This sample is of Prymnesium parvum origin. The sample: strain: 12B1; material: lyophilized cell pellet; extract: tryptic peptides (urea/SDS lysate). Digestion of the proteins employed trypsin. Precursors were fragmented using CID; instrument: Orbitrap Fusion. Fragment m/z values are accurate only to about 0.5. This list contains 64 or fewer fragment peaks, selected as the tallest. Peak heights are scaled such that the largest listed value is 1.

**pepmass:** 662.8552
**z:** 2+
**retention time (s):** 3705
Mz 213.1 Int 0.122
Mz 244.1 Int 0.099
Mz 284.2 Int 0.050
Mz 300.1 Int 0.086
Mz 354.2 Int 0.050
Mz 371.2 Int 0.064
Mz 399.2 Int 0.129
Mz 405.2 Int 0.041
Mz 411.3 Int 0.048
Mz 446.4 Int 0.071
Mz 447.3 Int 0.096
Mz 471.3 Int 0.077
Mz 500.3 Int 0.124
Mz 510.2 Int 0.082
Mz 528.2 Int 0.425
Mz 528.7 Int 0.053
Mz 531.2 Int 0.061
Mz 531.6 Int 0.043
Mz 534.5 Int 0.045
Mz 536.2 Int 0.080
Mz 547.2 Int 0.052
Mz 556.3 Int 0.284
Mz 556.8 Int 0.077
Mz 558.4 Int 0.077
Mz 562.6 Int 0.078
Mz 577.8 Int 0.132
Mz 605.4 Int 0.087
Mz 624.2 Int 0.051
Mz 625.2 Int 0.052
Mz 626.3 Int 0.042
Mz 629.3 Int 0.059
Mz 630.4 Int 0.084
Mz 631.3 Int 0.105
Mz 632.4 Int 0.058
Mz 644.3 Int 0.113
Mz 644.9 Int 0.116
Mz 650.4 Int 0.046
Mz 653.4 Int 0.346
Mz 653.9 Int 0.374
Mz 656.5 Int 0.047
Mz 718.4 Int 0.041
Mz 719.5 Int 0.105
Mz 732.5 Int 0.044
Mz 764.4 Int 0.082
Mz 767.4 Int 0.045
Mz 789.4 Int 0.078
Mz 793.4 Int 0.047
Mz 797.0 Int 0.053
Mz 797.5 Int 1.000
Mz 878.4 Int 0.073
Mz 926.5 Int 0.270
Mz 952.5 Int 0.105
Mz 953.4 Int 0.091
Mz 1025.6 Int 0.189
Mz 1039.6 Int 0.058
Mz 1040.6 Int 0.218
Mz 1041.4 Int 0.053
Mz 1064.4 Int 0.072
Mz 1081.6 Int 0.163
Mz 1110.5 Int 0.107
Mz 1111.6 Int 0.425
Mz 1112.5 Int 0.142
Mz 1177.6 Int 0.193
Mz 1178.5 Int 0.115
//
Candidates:
- GIEVEPAASGGLPK, 99%
Molecular formula: C58H97N15O20
Mass error: -5.7 ppm
Share of listed intensity explained: 43%
Backbone bonds with an ion: 8 of 13
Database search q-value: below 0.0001
Source protein: Uncharacterized protein (AB1Y20_002451, A0AB34JBQ4)
Position in protein: 44-57
Measured neutral mass: 1323.696 Da
Residues the ladder does not order: G1-I2, P6-A7, G10-L12, P13-K14
Identified fragments: {"244.1": "y2 +PK", "471.3": "y5 +GGL", "558.4": "y6 +S", "629.3": "y7 +A", "797.5": "y9 +PA", "926.5": "y10 +E", "1025.6": "y11 +V", "577.8": "y12++ +E", "300.1": "b3 +GIE", "399.2": "b4 +V", "528.2": "b5 +E", "767.4": "b8 +PAA", "1081.6": "b12", "510.2": "b5-H2O", "371.2": "a4", "500.3": "a5", "653.9": "precursor-H2O++"}